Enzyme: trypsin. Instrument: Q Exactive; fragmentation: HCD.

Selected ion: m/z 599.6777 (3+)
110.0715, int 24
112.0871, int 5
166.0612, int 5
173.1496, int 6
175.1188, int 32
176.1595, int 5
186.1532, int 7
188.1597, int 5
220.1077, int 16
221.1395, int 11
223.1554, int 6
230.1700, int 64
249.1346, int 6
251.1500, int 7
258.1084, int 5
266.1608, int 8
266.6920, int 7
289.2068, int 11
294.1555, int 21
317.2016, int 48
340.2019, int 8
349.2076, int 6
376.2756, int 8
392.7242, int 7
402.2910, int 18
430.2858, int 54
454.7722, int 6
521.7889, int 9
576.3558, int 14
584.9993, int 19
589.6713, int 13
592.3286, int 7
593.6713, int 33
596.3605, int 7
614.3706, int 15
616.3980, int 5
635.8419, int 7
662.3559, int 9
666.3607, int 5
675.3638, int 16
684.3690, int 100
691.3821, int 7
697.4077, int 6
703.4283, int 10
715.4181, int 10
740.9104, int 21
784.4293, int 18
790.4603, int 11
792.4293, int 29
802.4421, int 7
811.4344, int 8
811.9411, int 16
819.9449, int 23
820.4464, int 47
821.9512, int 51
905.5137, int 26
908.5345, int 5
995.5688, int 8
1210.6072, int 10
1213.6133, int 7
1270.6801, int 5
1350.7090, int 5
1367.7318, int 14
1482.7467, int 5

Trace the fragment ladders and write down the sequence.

With a charge of 3+, the precursor at m/z 599.6777 amounts to 1796.011 Da as a neutral molecule.

y-ion series, C-terminus onward, starting at 19.018 (water plus a proton):
y1 175.1188: +156.1010 = R
y? 908.5345: +733.4157 = a gap (residues unknown)
y? 995.5688: +87.0343 = S
y? 1270.6801: +275.1113 = maybe F + Q, or M(+15.99) + Q; order not shown
y? 1367.7318: +97.0517 = P
Spacing between the final y ion and MH+: 429.29 = maybe L/I + S, or T + V, after taking off the terminal +229.16; order not shown

The b series is read from the N-terminus and starts from a proton (1.007):
b1 317.2016: +316.1943 = S with the terminal +229.16
b2 430.2858: +113.0842 = L/I
b4 614.3706: +184.0848 = maybe P + S; order not shown
b5 715.4181: +101.0475 = T

Given the precursor mass, the b ion at 614.3706 and the y ion at 1270.6801 break bonds that are 87.02 apart: S
Given the precursor mass, the b ion at 715.4181 and the y ion at 995.5688 break bonds that are 87.04 apart: S

What the steps support is (+229.16)-SLPSTSS<733.4157>R; they leave the rest open. L = Leu or Ile.

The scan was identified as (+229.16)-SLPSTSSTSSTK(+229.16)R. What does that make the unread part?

- TSSTK(+229.16): calculated 733.417, observed 733.4157
Its calculated mass is 1796.005 Da, and the precursor gives 1796.011.

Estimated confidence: firm, 99%
Ion assignments:
- y1, 175.12
- y2²⁺, 266.69
- y6, 908.53
- y6²⁺, 454.77
- y7, 995.57
- y9²⁺, 592.33
- y10, 1270.68
- y10²⁺, 635.84
- y11, 1367.73
- y11²⁺, 684.37
- y12²⁺, 740.91
- b1, 317.20
- b2, 430.29
- b4, 614.37
- b5, 715.42
- y3-NH3, 616.40
- y4-NH3, 703.43
- y5-NH3, 790.46
- y11-NH3, 1350.71
- y11-H2O²⁺, 675.36
- b4-H2O, 596.36
- b5-H2O, 697.41
- a1, 289.21
- a2, 402.29
- precursor-H2O³⁺, 593.67
- imm(R-NH3), 112.09
- tag ion, 230.17